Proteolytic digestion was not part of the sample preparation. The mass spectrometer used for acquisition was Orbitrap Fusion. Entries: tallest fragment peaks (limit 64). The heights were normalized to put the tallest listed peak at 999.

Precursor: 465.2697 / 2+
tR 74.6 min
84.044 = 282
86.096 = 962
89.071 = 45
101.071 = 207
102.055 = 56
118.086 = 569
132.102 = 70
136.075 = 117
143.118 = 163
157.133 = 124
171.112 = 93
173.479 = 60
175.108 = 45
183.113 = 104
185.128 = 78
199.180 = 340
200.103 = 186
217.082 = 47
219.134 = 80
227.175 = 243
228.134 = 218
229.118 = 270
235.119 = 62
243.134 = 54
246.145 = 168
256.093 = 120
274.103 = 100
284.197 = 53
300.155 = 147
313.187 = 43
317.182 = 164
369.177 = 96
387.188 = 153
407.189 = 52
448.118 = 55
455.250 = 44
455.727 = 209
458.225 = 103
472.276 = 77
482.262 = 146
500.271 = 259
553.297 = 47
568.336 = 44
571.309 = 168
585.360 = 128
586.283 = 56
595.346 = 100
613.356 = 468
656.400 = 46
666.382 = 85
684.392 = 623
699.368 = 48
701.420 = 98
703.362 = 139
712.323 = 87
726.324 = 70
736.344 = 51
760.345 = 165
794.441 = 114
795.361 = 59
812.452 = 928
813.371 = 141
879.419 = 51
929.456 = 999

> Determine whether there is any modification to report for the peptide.
None to report.

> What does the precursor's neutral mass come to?
A neutral mass of 928.525 Da follows from (m/z − 1.00728) × 2.

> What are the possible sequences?
LLGSEIAQV
Certainty: 99%

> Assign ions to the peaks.
84.044  immonium E-H2O
86.096  immonium L/I
101.071  immonium Q
102.055  immonium E
118.086  y1
143.118  int LG-CO
157.133  int IA-CO
171.112  int LG
185.128  int IA
199.180  a2
200.103  int AQ
217.082  int SE
227.175  b2
228.134  y2-H2O
229.118  y2-NH3
243.134  int EI
246.145  y2
256.093  int GSE-H2O
274.103  int GSE
284.197  b3
300.155  y3-NH3
313.187  int IAQ
317.182  y3
387.188  int LGSE
472.276  a5
482.262  b5-H2O
500.271  b5
585.360  a6
595.346  b6-H2O
613.356  b6
656.400  a7
666.382  b7-H2O
684.392  b7
703.362  y7
794.441  b8-H2O
812.452  b8

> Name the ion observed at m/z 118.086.
Ion: y1. m/z: 118.086. Corresponds to the last residue (V), charge 1+.